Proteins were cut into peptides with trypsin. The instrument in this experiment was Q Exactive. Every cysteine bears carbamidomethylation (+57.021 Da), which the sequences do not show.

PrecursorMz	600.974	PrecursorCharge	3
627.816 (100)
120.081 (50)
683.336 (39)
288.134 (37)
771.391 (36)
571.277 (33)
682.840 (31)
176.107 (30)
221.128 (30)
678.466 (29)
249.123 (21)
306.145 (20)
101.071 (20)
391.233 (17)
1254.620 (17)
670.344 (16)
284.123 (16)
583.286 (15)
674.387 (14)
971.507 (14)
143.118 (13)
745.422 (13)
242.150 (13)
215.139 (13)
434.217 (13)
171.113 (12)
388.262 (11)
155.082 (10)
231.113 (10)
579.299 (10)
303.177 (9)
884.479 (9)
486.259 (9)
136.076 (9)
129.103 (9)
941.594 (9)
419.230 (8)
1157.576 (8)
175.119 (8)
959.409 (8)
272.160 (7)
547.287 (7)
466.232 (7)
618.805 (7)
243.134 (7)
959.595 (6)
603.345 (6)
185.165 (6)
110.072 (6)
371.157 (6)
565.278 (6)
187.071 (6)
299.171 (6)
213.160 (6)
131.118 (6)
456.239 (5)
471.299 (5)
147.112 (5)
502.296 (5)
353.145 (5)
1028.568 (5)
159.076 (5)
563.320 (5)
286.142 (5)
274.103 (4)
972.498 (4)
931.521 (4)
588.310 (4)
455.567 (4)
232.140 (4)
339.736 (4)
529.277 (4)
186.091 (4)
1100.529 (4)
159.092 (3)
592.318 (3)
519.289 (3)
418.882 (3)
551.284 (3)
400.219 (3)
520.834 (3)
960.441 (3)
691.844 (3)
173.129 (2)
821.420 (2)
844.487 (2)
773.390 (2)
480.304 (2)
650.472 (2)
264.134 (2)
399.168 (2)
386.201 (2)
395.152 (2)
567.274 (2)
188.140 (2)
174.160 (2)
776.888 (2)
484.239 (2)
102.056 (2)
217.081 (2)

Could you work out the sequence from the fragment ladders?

The precursor is at m/z 600.974, its charge is 3+, and its neutral mass is 1799.900 Da.

From the C-terminus, the y series, with water plus one proton (19.018) as its origin:
y1 175.119: +156.101 = R
y2 232.140: +57.021 = G
y3 303.177: +71.037 = A
y4 434.217: +131.040 = M
y5 571.277: +137.060 = H
y6 670.344: +99.067 = V
y7 771.391: +101.047 = T
y8 884.479: +113.088 = L/I
y9 971.507: +87.028 = S
y ion 1157.576: +186.069 = a gap, perhaps W, or A + D, or E + G
y ion 1254.620: +97.044 = P
What is left from the last y ion to MH+: 546.29 = a gap, left open

b series (read from the N-terminus; start 1.007, a proton):
b2 249.123: +248.116 = a gap, perhaps F + T
b3 306.145: +57.022 = G
b4 419.230: +113.085 = L/I
b5 547.287: +128.057 = Q

From these steps alone: <248.116>GLQP<186.069>SLTVHMAGR. Each L may be isoleucine.

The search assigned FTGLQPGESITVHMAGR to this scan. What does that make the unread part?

248.116 = FT (calculated 248.116)
186.069 = GE (calculated 186.064)
The peptide's calculated mass is 1799.899 Da.

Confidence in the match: secure
What each peak is: 101.071 -> Q immonium, 102.056 -> E immonium, 110.072 -> H immonium, 120.081 -> F immonium, 143.118 -> internal GL-CO, 155.082 -> internal PG, 159.076 -> internal TG, 171.113 -> internal GL, 175.119 -> y1, 187.071 -> internal GE, 215.139 -> internal IT, 217.081 -> internal ES, 221.128 -> a2, 231.113 -> b2-H2O, 232.140 -> y2, 242.150 -> internal LQ, 249.123 -> b2, 272.160 -> internal TGL, 274.103 -> internal GES, 284.123 -> internal PGE, 286.142 -> y5^2, 288.134 -> b3-H2O, 299.171 -> internal GLQ, 303.177 -> y3, 306.145 -> b3, 371.157 -> internal PGES, 386.201 -> y7^2, 391.233 -> a4, 400.219 -> internal TGLQ, 419.230 -> b4, 434.217 -> y4, 484.239 -> internal PGESI, 486.259 -> y9^2, 519.289 -> a5, 529.277 -> b5-H2O, 547.287 -> b5, 571.277 -> y5, 618.805 -> y12-H2O^2, 627.816 -> y12^2, 670.344 -> y6, 682.840 -> y13-H2O^2, 683.336 -> y13-NH3^2, 691.844 -> y13^2, 771.391 -> y7, 884.479 -> y8, 971.507 -> y9, 1157.576 -> y11, 1254.620 -> y12